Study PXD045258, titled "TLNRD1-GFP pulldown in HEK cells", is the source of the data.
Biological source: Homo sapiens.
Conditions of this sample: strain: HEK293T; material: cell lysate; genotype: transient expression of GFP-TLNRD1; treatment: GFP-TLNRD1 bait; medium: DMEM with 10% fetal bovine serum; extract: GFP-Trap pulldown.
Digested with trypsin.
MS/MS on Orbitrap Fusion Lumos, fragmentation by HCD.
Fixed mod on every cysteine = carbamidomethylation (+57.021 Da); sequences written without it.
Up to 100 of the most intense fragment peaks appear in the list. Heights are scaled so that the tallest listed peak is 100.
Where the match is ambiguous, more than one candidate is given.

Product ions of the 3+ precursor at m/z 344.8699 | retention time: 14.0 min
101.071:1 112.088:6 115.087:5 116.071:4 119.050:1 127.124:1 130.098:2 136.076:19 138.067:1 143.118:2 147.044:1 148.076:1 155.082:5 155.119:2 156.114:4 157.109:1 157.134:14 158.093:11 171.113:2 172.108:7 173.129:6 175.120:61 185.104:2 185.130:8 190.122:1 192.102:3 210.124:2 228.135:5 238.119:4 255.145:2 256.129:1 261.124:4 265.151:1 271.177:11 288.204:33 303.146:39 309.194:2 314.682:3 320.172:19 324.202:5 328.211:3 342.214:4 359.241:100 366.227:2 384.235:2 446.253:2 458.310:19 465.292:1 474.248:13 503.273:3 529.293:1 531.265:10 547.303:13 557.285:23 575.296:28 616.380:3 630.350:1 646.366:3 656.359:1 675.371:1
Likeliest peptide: YRPGTVALR [secure, 99%]
Mods: none; Monoisotopic mass: 1031.5876 Da; Mass error: +0.2 ppm; Intensity explained: 83%; Backbone bonds with an ion: 7 of 8; Neutral mass: 1031.588 Da; Residues whose order the peaks leave open: Y1-R2
Interpreted peaks:
mz,ion
112.088,immonium R-NH3
136.076,immonium Y
143.118,VA-CO internal
155.082,PG internal
157.109,y1-H2O
157.134,AL-CO internal
158.093,y1-NH3
171.113,VA internal
175.120,y1
185.130,AL internal
238.119,PGT-H2O internal
256.129,PGT internal
271.177,y2-NH3
288.204,y2
303.146,b2-NH3
320.172,b2
342.214,y3-NH3
359.241,y3
446.253,a4
458.310,y4
474.248,b4
547.303,a5
557.285,b5-H2O
575.296,b5
616.380,y6
656.359,b6-H2O